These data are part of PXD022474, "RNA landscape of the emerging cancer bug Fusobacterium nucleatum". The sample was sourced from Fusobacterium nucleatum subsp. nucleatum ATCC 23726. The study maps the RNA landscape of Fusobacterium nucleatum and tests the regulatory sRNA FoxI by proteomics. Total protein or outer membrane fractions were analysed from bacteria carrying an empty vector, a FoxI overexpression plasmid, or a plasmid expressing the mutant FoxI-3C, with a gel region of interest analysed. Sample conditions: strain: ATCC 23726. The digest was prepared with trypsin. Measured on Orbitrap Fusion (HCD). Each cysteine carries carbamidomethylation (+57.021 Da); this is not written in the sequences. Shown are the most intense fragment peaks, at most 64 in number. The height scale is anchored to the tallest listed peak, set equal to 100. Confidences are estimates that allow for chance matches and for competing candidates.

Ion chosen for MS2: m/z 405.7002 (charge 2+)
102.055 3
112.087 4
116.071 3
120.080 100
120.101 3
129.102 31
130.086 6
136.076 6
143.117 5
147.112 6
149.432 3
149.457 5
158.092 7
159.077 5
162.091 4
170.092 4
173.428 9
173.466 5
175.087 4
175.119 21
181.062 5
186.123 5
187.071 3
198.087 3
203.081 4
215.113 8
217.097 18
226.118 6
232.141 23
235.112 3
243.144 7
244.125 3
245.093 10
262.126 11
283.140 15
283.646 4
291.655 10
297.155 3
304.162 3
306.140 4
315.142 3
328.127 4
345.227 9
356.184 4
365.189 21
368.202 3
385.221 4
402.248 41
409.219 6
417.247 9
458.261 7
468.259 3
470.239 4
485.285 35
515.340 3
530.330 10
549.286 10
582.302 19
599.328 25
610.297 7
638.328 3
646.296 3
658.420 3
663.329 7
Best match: FNM[Oxidation]GLGR 99%
Calculated mass: 809.3854 Da
Error: +0.5 ppm
Explained intensity: 49%
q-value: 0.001
Species: Fusobacterium nucleatum
Observed mass: 809.386 Da
Stretches of unproven order: none
Labelled peaks:
- imm(R-NH3), 112.087
- imm(F), 120.080
- y1-NH3, 158.092
- y1, 175.119
- y2-NH3, 215.113
- y2, 232.141
- b2-NH3, 245.093
- y3, 345.227
- y4-NH3, 385.221
- y4, 402.248
- y5-CH4SO, 485.285
- y5, 549.286
- y6-CH4SO, 599.328
- y6-NH3, 646.296
- y6, 663.329